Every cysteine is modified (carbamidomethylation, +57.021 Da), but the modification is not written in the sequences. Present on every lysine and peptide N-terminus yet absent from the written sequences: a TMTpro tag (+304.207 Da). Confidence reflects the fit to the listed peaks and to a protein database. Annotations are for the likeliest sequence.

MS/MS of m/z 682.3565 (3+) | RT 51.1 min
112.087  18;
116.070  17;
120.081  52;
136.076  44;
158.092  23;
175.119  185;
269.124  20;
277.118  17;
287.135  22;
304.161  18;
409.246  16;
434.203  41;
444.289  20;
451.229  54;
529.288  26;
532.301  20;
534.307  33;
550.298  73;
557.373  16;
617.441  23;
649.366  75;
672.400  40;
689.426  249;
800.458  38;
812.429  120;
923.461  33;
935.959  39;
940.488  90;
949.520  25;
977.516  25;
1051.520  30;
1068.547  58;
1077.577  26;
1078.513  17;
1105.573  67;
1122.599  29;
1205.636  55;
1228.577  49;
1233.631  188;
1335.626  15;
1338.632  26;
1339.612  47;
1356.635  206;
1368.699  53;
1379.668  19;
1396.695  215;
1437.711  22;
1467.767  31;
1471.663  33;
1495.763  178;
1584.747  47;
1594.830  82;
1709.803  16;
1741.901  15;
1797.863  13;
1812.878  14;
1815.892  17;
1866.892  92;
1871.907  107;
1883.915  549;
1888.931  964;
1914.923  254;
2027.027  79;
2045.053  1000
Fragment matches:
2045.053  precursor
689.426  b3
1396.695  b8
1356.635  y10
1233.631  b7
175.119  y1
1495.763  b9
812.429  y6
940.488  y7
1594.830  b10
649.366  y5
550.298  y4
1105.573  b6
1068.547  y8
1205.636  a7
451.229  y3
1368.699  a8
120.081  imm. F
1228.577  y9
1584.747  y12
1339.612  y10-NH3
136.076  imm. Y
434.203  y3-NH3
672.400  b3-NH3
800.458  b4-NH3
923.461  y7-NH3
1471.663  y11
1467.767  a9
1051.520  y8-NH3
1077.577  a6
1338.632  y10-H2O
949.520  a5
977.516  b5
158.092  y1-NH3
287.135  y2-NH3
1379.668  b8-NH3
112.087  imm. R-NH3
304.161  y2
277.118  internal FE
557.373  b2-NH3
409.246  b4²⁺
1741.901  b11
Suggested sequence: RLDQCQQYVVFER, secure, 99%
Mods: only the fixed ones | Monoisotopic mass: 2044.0485 Da | Precursor error: -0.4 ppm | Bonds covered: 12 of 12 | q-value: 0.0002 | Residues whose order the peaks leave open: none

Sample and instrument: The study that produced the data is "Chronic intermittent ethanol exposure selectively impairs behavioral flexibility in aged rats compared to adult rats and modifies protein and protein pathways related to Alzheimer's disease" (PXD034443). The origin of the sample is Rattus norvegicus. The sample: material: hippocampus; time: young adult (8 weeks old at start); tmt mix: ethanol gavage and water gavage rats; fraction: 24. The proteins had been digested by trypsin. Instrument: Q Exactive HF.